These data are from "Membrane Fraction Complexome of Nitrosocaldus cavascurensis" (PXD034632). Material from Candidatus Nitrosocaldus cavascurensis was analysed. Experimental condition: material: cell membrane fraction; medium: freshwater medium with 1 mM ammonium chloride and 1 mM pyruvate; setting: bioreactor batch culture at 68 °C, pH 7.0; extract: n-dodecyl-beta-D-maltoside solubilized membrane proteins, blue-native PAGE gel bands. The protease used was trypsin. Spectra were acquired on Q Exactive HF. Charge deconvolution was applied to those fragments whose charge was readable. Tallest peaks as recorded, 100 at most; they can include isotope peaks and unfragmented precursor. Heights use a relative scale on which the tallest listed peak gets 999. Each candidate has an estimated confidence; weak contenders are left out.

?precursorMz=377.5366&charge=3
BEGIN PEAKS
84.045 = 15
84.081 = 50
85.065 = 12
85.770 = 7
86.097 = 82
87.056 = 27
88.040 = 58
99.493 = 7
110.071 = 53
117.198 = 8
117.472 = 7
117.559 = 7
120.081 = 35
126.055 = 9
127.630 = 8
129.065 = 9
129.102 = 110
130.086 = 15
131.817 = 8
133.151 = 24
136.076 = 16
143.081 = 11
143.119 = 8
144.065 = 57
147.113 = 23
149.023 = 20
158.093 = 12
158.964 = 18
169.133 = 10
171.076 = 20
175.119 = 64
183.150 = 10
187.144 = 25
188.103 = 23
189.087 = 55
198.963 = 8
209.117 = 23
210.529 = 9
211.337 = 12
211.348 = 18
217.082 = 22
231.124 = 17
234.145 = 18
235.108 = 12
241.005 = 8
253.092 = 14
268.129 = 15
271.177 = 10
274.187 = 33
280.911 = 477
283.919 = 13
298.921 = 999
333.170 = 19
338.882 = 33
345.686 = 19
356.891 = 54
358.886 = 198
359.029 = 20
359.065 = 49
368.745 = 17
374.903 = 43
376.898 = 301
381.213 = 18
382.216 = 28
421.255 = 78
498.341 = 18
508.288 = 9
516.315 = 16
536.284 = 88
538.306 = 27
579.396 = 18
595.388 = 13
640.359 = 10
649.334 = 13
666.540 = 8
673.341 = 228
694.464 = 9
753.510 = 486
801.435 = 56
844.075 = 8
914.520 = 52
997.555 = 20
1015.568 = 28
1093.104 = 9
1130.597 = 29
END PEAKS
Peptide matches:
- DTLKHDFVR (0.99)
Chemical formula: C50H79N15O15 | Calculated mass: 1129.5880 Da | Bond coverage: 8 of 8 | Neutral mass: 1129.588 Da
Annotation:
mz,ion
175.119,y1
274.187,y2
421.255,y3
536.284,y4
673.341,y5
801.435,y6
914.520,y7
1015.568,y8
508.288,y8 2+
217.082,b2
158.093,y1-NH3
997.555,y8-H2O
88.040,a1
189.087,a2
1130.597,precursor
84.081,immonium K-NH3
86.097,immonium L/I
110.071,immonium H
120.081,immonium F